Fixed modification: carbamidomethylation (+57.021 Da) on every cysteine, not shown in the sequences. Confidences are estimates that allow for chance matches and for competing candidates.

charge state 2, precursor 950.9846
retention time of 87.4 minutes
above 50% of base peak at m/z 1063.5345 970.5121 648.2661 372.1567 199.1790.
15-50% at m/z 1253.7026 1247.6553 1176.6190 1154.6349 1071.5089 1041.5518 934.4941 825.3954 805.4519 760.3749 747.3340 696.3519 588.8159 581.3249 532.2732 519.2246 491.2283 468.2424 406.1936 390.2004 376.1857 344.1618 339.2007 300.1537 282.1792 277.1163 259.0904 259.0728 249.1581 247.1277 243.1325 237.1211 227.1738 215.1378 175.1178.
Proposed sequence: [Glu->pyro-Glu]-EM[Oxidation]IFEVLAPLAENDAIK (leaning)
Fragment assignments:
b2 259.0728
internal LAP 282.1792
internal DAI 300.1537
a3 344.1618
b3 372.1567
internal FEV 376.1857
internal IFE 390.2004
a4 491.2283
b4 519.2246
b5 648.2661
b6 747.3340
y7 760.3749
y9 970.5121
y10 1041.5518
y11 1154.6349
y12 1253.7026

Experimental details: The sample was sourced from Mus musculus. Experimental condition: material: neutrophils; treatment: fMLP; bait GST-Rac1-G15A; extract: GST-Rac1-G15A pull-down, high-pH reversed-phase fractions. Protein digestion was performed with trypsin. Mass spectrometer: Orbitrap Fusion Lumos. Fragmentation method: HCD.